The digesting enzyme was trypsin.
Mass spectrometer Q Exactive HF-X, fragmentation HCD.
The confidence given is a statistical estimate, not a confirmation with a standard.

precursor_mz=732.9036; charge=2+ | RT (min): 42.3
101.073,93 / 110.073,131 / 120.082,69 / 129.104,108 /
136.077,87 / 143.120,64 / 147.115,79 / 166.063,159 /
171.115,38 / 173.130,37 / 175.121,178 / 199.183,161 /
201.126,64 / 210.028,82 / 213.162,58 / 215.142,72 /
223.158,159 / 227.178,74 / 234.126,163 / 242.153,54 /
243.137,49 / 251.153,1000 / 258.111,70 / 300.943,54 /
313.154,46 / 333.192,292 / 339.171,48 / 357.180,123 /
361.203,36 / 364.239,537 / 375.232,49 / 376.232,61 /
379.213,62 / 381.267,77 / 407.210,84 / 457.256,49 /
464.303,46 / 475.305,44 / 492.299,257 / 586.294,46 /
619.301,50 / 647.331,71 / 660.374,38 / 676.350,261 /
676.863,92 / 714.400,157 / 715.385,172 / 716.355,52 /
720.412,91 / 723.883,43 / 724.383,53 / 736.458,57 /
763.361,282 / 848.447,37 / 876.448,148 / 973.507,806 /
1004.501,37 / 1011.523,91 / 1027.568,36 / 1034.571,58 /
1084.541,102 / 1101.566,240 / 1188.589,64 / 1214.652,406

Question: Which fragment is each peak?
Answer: 101.073 -> imm Q | 110.073 -> imm H | 175.121 -> y1 | 213.162 -> VI internal | 223.158 -> a2 | 242.153 -> LQ internal | 251.153 -> b2 | 313.154 -> QPS internal | 333.192 -> y3 | 364.239 -> b3 | 379.213 -> HLQ internal | 464.303 -> a4 | 492.299 -> b4 | 660.374 -> y6 | 724.383 -> precursor-NH3++ | 876.448 -> y8 | 973.507 -> y9 | 1084.541 -> y10-NH3 | 1101.566 -> y10 | 1214.652 -> y11

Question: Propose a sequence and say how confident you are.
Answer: LHLQPSEVIDGTR (very strong)
Probably mixed in: LLSYKDQYPSQLSGGMQQR (3+), giving 227.178 -> b2 | 619.301 -> y5 | 763.361 -> y7 | 1004.501 -> y9 | 1011.523 -> b8 | 1188.589 -> y11